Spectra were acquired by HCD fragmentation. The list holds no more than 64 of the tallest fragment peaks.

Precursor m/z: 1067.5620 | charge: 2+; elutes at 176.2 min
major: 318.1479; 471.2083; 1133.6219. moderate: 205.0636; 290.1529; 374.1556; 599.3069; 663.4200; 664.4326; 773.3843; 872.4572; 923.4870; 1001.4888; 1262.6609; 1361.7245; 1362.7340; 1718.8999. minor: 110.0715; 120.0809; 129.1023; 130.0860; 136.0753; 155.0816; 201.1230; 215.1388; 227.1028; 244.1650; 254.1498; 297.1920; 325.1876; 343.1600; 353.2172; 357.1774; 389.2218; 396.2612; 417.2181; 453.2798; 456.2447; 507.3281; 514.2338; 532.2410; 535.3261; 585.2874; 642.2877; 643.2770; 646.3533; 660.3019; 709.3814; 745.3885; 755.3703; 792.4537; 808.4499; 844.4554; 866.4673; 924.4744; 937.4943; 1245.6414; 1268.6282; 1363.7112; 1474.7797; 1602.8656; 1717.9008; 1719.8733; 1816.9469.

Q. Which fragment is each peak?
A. [(374.1556, "y3"), (471.2083, "y4"), (599.3069, "y5"), (866.4673, "y8"), (923.4870, "y9"), (1133.6219, "y11"), (1262.6609, "y12"), (1361.7245, "y13"), (1602.8656, "y15"), (1717.9008, "y16"), (1816.9469, "y17"), (205.0636, "b2"), (318.1479, "b3"), (417.2181, "b4"), (532.2410, "b5"), (660.3019, "b6"), (773.3843, "b7"), (872.4572, "b8"), (1001.4888, "b9"), (1245.6414, "y12-NH3"), (254.1498, "b3-CH4SO"), (353.2172, "b4-CH4SO"), (514.2338, "b5-H2O"), (642.2877, "b6-H2O"), (643.2770, "b6-NH3"), (755.3703, "b7-H2O"), (937.4943, "b9-CH4SO"), (290.1529, "a3"), (389.2218, "a4"), (745.3885, "a7"), (844.4554, "a8"), (155.0816, "int GP"), (227.1028, "int EP"), (325.1876, "int LGPG"), (343.1600, "int VDQ"), (357.1774, "int DQL"), (396.2612, "int PGLK"), (456.2447, "int LVDQ"), (535.3261, "int PLGPGL"), (1362.7340, "y13 isotope"), (1718.8999, "y16 isotope")]

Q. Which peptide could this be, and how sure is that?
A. M[Oxidation]GLVDQLVEPLGPGLKPPEE
ID confidence: 99%
Could also be: none